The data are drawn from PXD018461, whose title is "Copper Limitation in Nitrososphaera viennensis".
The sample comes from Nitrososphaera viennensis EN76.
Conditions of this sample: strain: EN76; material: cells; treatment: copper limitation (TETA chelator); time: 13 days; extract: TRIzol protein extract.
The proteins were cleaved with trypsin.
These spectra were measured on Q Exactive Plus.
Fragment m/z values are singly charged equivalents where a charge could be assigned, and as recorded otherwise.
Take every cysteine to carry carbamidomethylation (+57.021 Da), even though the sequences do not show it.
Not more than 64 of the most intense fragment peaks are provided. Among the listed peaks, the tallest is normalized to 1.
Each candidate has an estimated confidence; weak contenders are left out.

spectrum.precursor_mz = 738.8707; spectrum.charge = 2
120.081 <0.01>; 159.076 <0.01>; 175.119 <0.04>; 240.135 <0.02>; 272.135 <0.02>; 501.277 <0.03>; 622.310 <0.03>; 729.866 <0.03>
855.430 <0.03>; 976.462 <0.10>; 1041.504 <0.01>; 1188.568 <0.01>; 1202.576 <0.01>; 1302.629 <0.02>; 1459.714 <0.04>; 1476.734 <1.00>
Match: ASVSRPQEWFNR
Confidence in the match: high
Molecular formula: C65H97N21O19; Calculated monoisotopic mass: 1475.7270 Da; Precursor mass error: -0.1 ppm; Backbone bonds with an ion: 6 of 11; Order not fixed by the main ion series: A1-S2, V3-R5, P6-E8
Identified fragments: 175.12 -> y1, 622.31 -> y4, 976.46 -> y7, 159.08 -> b2, 501.28 -> b5, 855.43 -> b8, 1041.50 -> b9, 1188.57 -> b10, 1302.63 -> b11, 272.14 -> y2-NH3, 1202.58 -> y9-NH3, 240.14 -> b3-H2O, 729.87 -> precursor-H2O++, 1476.73 -> precursor, 120.08 -> immonium F